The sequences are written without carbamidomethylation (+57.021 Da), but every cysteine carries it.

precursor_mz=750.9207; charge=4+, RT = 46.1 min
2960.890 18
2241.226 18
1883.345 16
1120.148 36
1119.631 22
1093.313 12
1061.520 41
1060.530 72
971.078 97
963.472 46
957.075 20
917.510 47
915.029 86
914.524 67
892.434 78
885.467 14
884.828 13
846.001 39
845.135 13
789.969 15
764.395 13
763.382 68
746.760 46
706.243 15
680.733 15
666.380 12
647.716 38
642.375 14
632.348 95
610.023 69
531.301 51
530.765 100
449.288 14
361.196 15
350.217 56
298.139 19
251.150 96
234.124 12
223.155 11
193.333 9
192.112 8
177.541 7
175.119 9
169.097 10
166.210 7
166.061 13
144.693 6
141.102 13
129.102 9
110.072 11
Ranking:
  LHVVKIVAKKYRNYDIPAEMTGLWR | very strong, 99%
Modifications: none; Formula: C139H222N38O34S; Theoretical neutral mass: 2999.6531 Da; Explained intensity: 76%; Cleavages seen: 12 of 24; Protein's organism: Homo sapiens; Precursor neutral mass: 2999.654 Da; Residues the ladder does not order: L1-H2, K5-D15, G22-L23
Marked peaks: 110.072 (H immonium), 141.102 (PA-CO internal), 169.097 (PA internal), 175.119 (y1+), 223.155 (a2+), 251.150 (b2+), 298.139 (PAE internal), 350.217 (b3+), 361.196 (y2+), 449.288 (b4+), 530.765 (y9++), 531.301 (y4+), 610.023 (b15+++), 632.348 (y5+), 647.716 (b16+++), 746.760 (b19+++), 763.382 (y6+), 892.434 (y7+), 914.524 (b15++), 915.029 (b15++ iso1), 917.510 (y23+++), 963.472 (y8+), 971.078 (b16++), 1060.530 (y9+), 1119.631 (b19++)

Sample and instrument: Organism of origin: Homo sapiens. The protease here was trypsin. MS2 fragmentation method: HCD.